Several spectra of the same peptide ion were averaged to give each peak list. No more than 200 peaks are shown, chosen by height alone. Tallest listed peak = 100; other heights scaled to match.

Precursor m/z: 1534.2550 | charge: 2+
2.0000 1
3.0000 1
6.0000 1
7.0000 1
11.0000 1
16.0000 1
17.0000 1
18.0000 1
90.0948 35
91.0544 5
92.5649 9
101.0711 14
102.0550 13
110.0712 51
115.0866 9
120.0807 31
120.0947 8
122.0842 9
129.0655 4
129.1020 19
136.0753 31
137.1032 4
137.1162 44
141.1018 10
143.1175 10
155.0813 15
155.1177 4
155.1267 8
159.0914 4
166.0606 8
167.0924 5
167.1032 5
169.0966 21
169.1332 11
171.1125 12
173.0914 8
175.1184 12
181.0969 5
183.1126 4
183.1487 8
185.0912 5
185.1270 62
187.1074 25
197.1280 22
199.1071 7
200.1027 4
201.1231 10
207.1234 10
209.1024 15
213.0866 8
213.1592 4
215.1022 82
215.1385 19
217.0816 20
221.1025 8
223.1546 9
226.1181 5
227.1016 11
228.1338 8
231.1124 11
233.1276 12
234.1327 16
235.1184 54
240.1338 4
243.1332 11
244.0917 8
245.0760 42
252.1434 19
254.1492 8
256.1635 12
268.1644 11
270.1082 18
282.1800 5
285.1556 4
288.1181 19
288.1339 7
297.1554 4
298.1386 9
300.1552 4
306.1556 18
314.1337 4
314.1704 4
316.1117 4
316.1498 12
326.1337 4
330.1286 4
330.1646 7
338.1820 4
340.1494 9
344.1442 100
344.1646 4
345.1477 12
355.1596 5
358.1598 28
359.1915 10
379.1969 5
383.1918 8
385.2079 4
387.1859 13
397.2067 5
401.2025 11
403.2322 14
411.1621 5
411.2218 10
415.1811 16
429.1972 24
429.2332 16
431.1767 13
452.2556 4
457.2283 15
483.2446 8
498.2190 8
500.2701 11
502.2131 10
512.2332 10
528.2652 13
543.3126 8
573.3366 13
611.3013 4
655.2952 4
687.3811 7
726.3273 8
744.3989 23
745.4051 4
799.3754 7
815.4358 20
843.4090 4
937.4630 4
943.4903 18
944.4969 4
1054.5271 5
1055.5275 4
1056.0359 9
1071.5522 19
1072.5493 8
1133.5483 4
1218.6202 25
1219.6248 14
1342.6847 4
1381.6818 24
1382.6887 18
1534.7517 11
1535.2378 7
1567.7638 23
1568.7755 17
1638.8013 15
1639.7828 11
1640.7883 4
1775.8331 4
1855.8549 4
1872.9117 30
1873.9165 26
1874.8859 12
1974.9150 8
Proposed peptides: {"VDEIATDVDK(+8.01)TPHAWYFQQAGNGIFAR(+10.01)": "high, 99%"}
Modifications: a heavy SILAC label on K10 and a heavy SILAC label on R27
Molecular formula: C126[13C]12H201N31[15N]6O42
Calculated mass: 3066.4955 Da
Backbone bonds with an ion: 19 of 26
Order not shown by the fragments: V1-D2, T6-V8, D9-T11, P12-H13, G23-I24
Identified fragments: 185.1270 [y1+]; 256.1635 [y2+]; 403.2322 [y3+]; 573.3366 [y5+]; 687.3811 [y6+]; 744.3989 [y7+]; 815.4358 [y8+]; 943.4903 [y9+]; 1071.5522 [y10+]; 1218.6202 [y11+]; 1381.6818 [y12+]; 1567.7638 [y13+]; 1638.8013 [y14+]; 1872.9117 [y16+]; 215.1022 [b2+]; 344.1442 [b3+]; 457.2283 [b4+]; 528.2652 [b5+]; 843.4090 [b8+]; 1054.5271 [y10-NH3+]; 326.1337 [b3-H2O+]; 611.3013 [b6-H2O+]; 726.3273 [b7-H2O+]; 187.1074 [a2+]; 316.1498 [a3+]; 429.2332 [a4+]; 500.2701 [a5+]; 129.0655 [int(AG)]; 143.1175 [int(GI-CO)]; 155.0813 [int(AT-H2O)]; 171.1125 [int(GI)]; 173.0914 [int(AT)]; 181.0969 [int(TP-H2O)]; 199.1071 [int(TP)]; 200.1027 [int(QA)]; 207.1234 [int(PH-CO)]; 209.1024 [int(HA)]; 215.1385 [int(EI-CO)]; 217.0816 [int(TD)]; 235.1184 [int(PH)]; 243.1332 [int(EI)]; 245.0760 [int(DE)]; 252.1434 [int(DK(+8.01))]; 270.1082 [int(ATD-H2O)]; 285.1556 [int(NGI)]; 288.1181 [int(ATD)]; 306.1556 [int(PHA)]; 314.1704 [int(EIA)]; 330.1286 [int(DVD)]; 340.1494 [int(DEI-H2O)]; 358.1598 [int(DEI)]; 387.1859 [int(ATDV)]; 401.2025 [int(IATD)]; 429.1972 [int(DEIA)]; 431.1767 [int(TDVD)]; 452.2556 [int(VDK(+8.01)T)]; 655.2952 [int(PHAWY)]; 101.0711 [imm. Q]; 102.0550 [imm. E]; 110.0712 [imm. H]; 120.0807 [imm. F]; 136.0753 [imm. Y]; 159.0914 [imm. W]; 345.1477 [b3+ M+1]; 745.4051 [y7+ M+1]; 944.4969 [y9+ M+1]; 1055.5275 [y10-NH3+ M+1]; 1072.5493 [y10+ M+1]; 1219.6248 [y11+ M+1]; 1382.6887 [y12+ M+1]; 1568.7755 [y13+ M+1]; 1639.7828 [y14+ M+1]; 1640.7883 [y14+ M+2]; 1873.9165 [y16+ M+1]

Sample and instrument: organism=Escherichia coli. Ion dissociation was performed by HCD.